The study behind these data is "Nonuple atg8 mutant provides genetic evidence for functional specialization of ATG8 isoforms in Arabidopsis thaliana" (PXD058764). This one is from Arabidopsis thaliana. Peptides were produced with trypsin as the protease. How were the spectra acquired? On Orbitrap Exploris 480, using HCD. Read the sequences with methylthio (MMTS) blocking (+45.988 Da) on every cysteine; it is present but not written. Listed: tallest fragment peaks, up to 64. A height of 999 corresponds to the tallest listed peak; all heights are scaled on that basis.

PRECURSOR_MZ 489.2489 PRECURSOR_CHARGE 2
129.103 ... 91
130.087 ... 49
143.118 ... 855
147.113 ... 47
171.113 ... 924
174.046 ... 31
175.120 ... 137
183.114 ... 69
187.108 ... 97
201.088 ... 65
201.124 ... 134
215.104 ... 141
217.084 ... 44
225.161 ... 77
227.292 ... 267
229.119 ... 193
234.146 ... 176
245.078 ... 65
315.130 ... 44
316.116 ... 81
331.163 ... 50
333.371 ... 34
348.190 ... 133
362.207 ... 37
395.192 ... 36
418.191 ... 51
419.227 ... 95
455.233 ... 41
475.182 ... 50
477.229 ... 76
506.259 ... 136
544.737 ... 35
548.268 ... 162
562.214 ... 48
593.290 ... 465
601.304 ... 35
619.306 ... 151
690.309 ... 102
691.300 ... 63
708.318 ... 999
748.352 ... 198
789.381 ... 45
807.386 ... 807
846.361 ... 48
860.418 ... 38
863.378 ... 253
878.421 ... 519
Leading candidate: VAVDSSGQSK, probability 99%
Share of listed intensity explained: 68% | Cleavages seen: 9 of 9 | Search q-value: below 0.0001 | Taxon: Arabidopsis thaliana | Order not fixed by the main ion series: none
Matched peaks:
- y1+, 147.113
- y2+, 234.146
- y3+, 362.207
- y4+, 419.227
- y5+, 506.259
- y6+, 593.290
- y7+, 708.318
- y8+, 807.386
- y9+, 878.421
- b2+, 171.113
- y1-H2O+, 129.103
- y1-NH3+, 130.087
- y7-H2O+, 690.309
- y8-H2O+, 789.381
- y8-H2O++, 395.192
- y9-H2O+, 860.418
- a2+, 143.118
- internal VD-CO, 187.108
- internal VD, 215.104